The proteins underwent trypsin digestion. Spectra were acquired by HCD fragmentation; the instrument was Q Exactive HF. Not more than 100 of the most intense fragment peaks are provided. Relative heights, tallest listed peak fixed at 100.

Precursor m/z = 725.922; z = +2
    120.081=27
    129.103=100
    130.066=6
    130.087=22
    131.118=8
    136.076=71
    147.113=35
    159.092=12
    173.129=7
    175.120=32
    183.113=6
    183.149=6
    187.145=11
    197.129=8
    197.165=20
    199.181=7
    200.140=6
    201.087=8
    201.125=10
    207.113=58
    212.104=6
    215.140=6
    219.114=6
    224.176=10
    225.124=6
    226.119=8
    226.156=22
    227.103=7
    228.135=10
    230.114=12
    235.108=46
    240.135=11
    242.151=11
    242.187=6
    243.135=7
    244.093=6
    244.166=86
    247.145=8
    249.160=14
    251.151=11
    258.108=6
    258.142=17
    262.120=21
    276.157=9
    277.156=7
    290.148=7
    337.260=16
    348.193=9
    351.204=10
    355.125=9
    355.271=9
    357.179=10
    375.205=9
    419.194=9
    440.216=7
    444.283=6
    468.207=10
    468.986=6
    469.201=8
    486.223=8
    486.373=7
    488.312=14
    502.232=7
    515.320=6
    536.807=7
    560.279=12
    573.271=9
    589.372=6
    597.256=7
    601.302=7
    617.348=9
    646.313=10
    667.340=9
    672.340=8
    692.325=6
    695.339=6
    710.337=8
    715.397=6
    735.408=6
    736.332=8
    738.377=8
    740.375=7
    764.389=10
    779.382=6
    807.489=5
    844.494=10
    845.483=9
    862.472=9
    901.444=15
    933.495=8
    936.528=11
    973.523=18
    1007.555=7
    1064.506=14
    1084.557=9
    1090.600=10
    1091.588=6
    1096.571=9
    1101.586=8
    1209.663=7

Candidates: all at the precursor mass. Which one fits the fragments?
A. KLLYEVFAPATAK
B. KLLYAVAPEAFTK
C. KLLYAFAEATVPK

C: KLLYAFAEATVPK.

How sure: 99%
Labelled peaks: y1 147.113; y2 244.166; y4 444.283; y5 515.320; y7 715.397; y8 862.472; y9 933.495; y10 1096.571; y11 1209.663; b2 242.187; b3 355.271; b5 589.372; b7 807.489; b8 936.528; b9 1007.555; y1-H2O 129.103; y1-NH3 130.087; y2-H2O 226.156; b2-H2O 224.176; b3-H2O 337.260; b10-H2O 1090.600; b10-NH3 1091.588; int. AFA 290.148; int. LYA 348.193; int. AFAE 419.194; F immonium 120.081; Y immonium 136.076